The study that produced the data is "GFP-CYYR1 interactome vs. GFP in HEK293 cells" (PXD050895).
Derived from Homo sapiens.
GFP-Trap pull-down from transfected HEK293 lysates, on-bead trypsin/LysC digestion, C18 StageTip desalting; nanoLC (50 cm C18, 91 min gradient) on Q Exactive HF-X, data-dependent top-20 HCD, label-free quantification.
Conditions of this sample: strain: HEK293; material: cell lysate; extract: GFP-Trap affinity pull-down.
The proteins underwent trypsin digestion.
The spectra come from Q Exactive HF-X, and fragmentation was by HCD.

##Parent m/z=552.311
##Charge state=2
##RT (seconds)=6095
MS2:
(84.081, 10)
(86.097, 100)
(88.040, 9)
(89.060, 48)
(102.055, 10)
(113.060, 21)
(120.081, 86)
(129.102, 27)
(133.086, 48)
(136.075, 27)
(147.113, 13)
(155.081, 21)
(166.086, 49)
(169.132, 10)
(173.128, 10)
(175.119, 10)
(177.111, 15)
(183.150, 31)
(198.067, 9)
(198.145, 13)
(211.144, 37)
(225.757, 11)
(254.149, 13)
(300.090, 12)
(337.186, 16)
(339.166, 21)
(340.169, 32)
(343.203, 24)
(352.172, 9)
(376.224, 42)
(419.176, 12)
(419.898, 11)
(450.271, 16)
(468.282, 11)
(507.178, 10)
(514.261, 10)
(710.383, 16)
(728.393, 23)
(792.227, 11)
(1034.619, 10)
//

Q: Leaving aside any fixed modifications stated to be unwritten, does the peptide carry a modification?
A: No.

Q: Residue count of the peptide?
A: 10 residues in total.

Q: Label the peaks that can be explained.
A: 86.10 -> imm. L/I, 120.08 -> imm. F, 136.08 -> imm. Y, 155.08 -> b2, 166.09 -> y1, 183.15 -> internal-IP-CO, 211.14 -> internal-IP, 254.15 -> b3, 337.19 -> b4-H2O, 376.22 -> y3, 450.27 -> b5-H2O, 468.28 -> b5, 710.38 -> b7-H2O, 728.39 -> b7

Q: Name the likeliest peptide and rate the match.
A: GPVTIPYPLF (99%)

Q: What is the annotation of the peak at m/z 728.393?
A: m/z 728.393, ion b7, the first 7 residues (GPVTIPY), charge 1+.